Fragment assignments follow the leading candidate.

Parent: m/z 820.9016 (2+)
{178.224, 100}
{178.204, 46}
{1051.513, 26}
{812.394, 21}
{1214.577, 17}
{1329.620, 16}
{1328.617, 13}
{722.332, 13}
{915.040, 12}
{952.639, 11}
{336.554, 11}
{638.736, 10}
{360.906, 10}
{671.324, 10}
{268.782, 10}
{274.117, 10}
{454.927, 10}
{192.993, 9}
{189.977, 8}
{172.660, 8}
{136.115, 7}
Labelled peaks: 722.33: y6 | 1051.51: y8 | 1214.58: y9 | 1328.62: y10 | 812.39: precursor-17(2+) | 1329.62: y10 iso1
Peptide: QAINYSK(gg)SLDMEK (prob. 0.85) / anything else (prob. 0.15)
Modified residues: a diglycine remnant of ubiquitin on K7
Precursor error: +0.7 ppm
Matched intensity: 28%
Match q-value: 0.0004
Protein match: E3 SUMO-protein ligase ZNF451 (ZNF451, Q9Y4E5)
Species: Homo sapiens
Measured neutral mass: 1639.789 Da
Residues the ladder does not order: Q1-I3, S6-K7, S8-K13

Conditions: Sample source (organism): Homo sapiens. The sample: strain: HEK293T; material: cells; genotype: mysterin RING finger mutant (H4014N) overexpression; extract: K-ε-GG ubiquitin remnant peptide enrichment. enzyme=trypsin. Mass spectrometer: Orbitrap Fusion Lumos. Fragmentation method: HCD.